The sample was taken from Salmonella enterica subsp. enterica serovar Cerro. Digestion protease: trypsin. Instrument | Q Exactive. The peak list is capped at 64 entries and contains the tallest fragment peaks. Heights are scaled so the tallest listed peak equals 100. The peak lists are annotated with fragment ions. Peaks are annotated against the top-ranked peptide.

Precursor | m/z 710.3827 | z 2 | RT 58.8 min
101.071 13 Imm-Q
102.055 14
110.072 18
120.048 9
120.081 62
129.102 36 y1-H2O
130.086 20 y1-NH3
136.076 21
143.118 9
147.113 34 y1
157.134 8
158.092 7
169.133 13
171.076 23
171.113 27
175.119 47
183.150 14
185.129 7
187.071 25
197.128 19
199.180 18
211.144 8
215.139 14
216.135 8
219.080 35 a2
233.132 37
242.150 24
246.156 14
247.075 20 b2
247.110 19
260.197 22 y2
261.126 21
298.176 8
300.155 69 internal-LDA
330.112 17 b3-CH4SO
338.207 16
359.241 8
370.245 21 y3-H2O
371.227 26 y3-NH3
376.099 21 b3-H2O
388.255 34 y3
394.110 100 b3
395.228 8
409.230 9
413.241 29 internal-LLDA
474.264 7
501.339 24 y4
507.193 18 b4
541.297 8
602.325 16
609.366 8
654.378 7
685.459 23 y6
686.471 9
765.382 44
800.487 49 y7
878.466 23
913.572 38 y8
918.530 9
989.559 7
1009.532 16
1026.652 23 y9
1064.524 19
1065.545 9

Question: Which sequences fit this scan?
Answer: DMM(+15.99)LLDALIQLK, almost certain